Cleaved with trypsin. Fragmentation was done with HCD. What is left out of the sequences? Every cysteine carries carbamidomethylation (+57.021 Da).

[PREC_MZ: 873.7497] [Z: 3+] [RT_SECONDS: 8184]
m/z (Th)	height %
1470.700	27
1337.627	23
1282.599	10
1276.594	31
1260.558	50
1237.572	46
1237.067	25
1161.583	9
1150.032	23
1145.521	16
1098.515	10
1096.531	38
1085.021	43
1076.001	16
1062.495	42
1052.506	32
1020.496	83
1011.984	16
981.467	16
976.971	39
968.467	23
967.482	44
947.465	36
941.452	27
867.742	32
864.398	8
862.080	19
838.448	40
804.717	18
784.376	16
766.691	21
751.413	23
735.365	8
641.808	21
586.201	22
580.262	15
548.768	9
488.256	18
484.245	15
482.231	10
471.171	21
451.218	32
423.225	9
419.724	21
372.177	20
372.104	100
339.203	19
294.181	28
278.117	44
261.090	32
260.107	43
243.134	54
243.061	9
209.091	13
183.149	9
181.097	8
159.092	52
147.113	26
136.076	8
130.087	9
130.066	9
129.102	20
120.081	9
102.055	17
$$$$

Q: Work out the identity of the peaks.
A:
m/z 102.055: immonium E
m/z 129.102: y1-H2O
m/z 130.087: y1-NH3
m/z 136.076: immonium Y
m/z 147.113: y1
m/z 159.092: immonium W
m/z 181.097: a2
m/z 209.091: b2
m/z 243.134: internal-LE
m/z 294.181: a3
m/z 372.177: internal-LEE
m/z 419.724: y7(2+)
m/z 423.225: a4
m/z 451.218: b4
m/z 482.231: b9-H2O(2+)
m/z 484.245: y8(2+)
m/z 548.768: y9(2+)
m/z 580.262: b5
m/z 641.808: y10(2+)
m/z 751.413: y6
m/z 766.691: y20(3+)
m/z 784.376: y13(2+)
m/z 838.448: y7
m/z 867.742: prec-H2O(3+)
m/z 941.452: y16(2+)
m/z 967.482: y8
m/z 968.467: y17-NH3(2+)
m/z 976.971: y17(2+)
m/z 981.467: b9
m/z 1011.984: y18-NH3(2+)
m/z 1020.496: y18(2+)
m/z 1052.506: b10
m/z 1076.001: y19-H2O(2+)
m/z 1085.021: y19(2+)
m/z 1096.531: y9
m/z 1237.067: b22(2+)
m/z 1237.572: b22(2+) 13C
m/z 1282.599: y10
m/z 1337.627: b13
m/z 1470.700: y12

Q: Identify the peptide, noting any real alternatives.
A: (-17.03)-QPLEESASRAPSTWEESGLRYDK - very high